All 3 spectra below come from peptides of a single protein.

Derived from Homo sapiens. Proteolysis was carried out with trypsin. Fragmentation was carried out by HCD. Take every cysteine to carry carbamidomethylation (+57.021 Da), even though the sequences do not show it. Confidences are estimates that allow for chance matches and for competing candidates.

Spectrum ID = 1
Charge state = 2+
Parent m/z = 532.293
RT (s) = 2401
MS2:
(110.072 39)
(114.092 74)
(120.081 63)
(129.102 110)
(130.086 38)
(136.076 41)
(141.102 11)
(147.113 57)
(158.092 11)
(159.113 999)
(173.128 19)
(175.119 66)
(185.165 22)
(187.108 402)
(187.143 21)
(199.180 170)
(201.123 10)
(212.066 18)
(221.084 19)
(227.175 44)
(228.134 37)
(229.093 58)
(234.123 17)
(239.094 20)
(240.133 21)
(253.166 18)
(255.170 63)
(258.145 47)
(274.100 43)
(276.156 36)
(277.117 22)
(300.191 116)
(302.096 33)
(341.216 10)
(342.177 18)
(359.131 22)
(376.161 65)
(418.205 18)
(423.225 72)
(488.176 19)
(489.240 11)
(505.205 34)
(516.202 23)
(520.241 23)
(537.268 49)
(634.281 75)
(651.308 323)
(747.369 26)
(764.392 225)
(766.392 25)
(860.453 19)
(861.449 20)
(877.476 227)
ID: SVLINNFEK (very strong, 99%)
Annotated peaks: Imm-F at 120.08, y1-H2O at 129.10, y1-NH3 at 130.09, y1 at 147.11, a2 at 159.11, b2 at 187.11, int(LI-CO) at 199.18, int(LI) at 227.18, int(IN) at 228.13, int(NN) at 229.09, y2-H2O at 258.15, y2 at 276.16, int(FE) at 277.12, b3 at 300.19, int(LIN) at 341.22, int(INN) at 342.18, int(NNF) at 376.16, y3 at 423.23, int(NNFE) at 505.21, y4-NH3 at 520.24, y4 at 537.27, y5-NH3 at 634.28, y5 at 651.31, y6-NH3 at 747.37, y6 at 764.39, y7-NH3 at 860.45, y7-NH3 13C at 861.45, y7 at 877.48

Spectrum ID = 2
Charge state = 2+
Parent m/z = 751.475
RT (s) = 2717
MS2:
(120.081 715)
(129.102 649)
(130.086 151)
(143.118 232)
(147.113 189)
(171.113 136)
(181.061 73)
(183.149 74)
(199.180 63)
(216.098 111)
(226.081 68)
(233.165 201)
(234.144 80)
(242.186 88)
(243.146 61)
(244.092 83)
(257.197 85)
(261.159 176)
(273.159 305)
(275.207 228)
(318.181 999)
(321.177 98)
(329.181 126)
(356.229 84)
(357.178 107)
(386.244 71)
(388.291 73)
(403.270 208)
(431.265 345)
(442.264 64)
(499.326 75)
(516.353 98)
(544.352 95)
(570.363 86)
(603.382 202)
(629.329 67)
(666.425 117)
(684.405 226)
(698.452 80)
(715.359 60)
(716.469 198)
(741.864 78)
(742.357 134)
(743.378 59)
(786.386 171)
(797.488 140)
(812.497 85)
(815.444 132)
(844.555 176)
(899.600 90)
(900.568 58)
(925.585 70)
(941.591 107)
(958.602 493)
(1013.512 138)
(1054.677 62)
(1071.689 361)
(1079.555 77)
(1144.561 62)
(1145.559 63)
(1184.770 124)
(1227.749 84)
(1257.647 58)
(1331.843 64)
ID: GIFLINKLSQIKK (very strong, 99%)
Annotated peaks: Imm-F at 120.08, y1-H2O at 129.10, y1-NH3 at 130.09, a2 at 143.12, y1 at 147.11, b2 at 171.11, int(SQ) at 216.10, int(IF-CO) at 233.17, int(KL) at 242.19, int(NK) at 243.15, y2-H2O at 257.20, int(IF) at 261.16, y2 at 275.21, b3 at 318.18, int(LSQ) at 329.18, int(INK) at 356.23, y3 at 388.29, a4 at 403.27, b4 at 431.27, int(LSQI) at 442.26, y4-NH3 at 499.33, y4 at 516.35, b5 at 544.35, y5 at 603.38, y11++ at 666.43, y6-H2O at 698.45, y6 at 716.47, y7 at 844.56, y8 at 958.60, y9 at 1071.69, y10 at 1184.77, b11 at 1227.75, y11 at 1331.84

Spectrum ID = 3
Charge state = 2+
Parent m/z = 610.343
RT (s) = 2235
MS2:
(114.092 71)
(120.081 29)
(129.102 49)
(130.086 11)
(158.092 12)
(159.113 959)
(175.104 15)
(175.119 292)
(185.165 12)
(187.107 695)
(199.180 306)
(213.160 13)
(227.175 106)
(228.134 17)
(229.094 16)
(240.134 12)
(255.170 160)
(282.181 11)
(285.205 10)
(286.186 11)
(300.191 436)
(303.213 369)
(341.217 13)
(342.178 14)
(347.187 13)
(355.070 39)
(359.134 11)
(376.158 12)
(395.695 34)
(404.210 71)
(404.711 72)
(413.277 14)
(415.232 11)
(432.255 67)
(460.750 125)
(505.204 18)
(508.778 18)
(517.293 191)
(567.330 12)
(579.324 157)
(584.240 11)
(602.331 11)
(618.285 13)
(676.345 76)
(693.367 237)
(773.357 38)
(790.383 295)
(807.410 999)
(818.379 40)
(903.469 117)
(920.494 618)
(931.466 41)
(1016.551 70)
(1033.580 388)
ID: SVLINNFEKR (very strong, 99%)
Annotated peaks: Imm-F at 120.08, y1-NH3 at 158.09, a2 at 159.11, y1 at 175.12, int(VL-CO) at 185.17, b2 at 187.11, int(LI-CO) at 199.18, int(VL) at 213.16, int(LI) at 227.18, int(IN) at 228.13, int(NN) at 229.09, b3-H2O at 282.18, y2-H2O at 285.21, y2-NH3 at 286.19, b3 at 300.19, y2 at 303.21, int(LIN) at 341.22, int(INN) at 342.18, y5++ at 347.19, int(NNF) at 376.16, y6-NH3++ at 395.70, y6++ at 404.21, y6++ 13C at 404.71, b4 at 413.28, y3-NH3 at 415.23, y3 at 432.26, y7++ at 460.75, int(NNFE) at 505.20, y8-NH3++ at 508.78, y8++ at 517.29, y4 at 579.32, y5-NH3 at 676.35, y5 at 693.37, y6-NH3 at 790.38, y6 at 807.41, y7-NH3 at 903.47, y7 at 920.49, y8-NH3 at 1016.55, y8 at 1033.58

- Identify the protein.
  Polyglutamylase complex subunit TTLL1 (TTLL1, O95922).

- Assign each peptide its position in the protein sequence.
  SVLINNFEK (14-22), SVLINNFEKR (14-23), GIFLINKLSQIKK (147-159).

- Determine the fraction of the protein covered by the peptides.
  The peptides include 23 of the 423 residues of the protein (5%).